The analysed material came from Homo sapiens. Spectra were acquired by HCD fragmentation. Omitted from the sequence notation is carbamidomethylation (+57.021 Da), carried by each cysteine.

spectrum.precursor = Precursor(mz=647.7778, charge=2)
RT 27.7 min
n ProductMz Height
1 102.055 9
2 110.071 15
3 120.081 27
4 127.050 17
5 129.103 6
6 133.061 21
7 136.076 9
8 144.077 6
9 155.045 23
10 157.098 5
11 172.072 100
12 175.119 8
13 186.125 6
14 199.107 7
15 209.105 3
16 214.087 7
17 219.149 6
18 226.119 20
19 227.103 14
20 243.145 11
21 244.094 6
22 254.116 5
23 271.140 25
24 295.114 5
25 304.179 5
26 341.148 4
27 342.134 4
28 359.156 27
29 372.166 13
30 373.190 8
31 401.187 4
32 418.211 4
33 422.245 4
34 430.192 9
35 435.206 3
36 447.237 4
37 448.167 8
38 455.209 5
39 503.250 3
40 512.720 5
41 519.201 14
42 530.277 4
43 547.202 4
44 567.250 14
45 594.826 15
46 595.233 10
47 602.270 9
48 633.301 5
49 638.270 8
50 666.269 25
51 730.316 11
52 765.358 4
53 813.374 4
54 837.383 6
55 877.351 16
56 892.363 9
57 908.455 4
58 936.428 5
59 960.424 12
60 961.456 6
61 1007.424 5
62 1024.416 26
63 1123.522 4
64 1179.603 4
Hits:
* GNVFM[+15.9949]YHAPEN - very strong
Precursor mass error: -2.9 ppm
Share of listed intensity explained: 66%
Bond coverage: 8 of 10
Protein's organism: Homo sapiens
Peak labels: 102.06 [immonium E], 110.07 [immonium H], 120.08 [immonium F], 133.06 [y1], 136.08 [immonium Y], 144.08 [a2], 155.05 [b2-NH3], 172.07 [b2], 199.11 [int(PE-CO)], 209.11 [int(HA)], 227.10 [int(PE)], 243.15 [a3], 244.09 [y2-H2O], 254.12 [b3-NH3], 271.14 [b3], 341.15 [y3-H2O], 342.13 [y3-NH3], 359.16 [y3], 372.17 [int(YHA)], 401.19 [b4-NH3], 418.21 [b4], 430.19 [y4], 448.17 [int(M[+15.9949]YH)], 519.20 [int(M[+15.9949]YHA)], 567.25 [y5], 595.23 [int(FM[+15.9949]YH)], 730.32 [y6], 877.35 [y7], 960.42 [y8-CH4SO], 1024.42 [y8]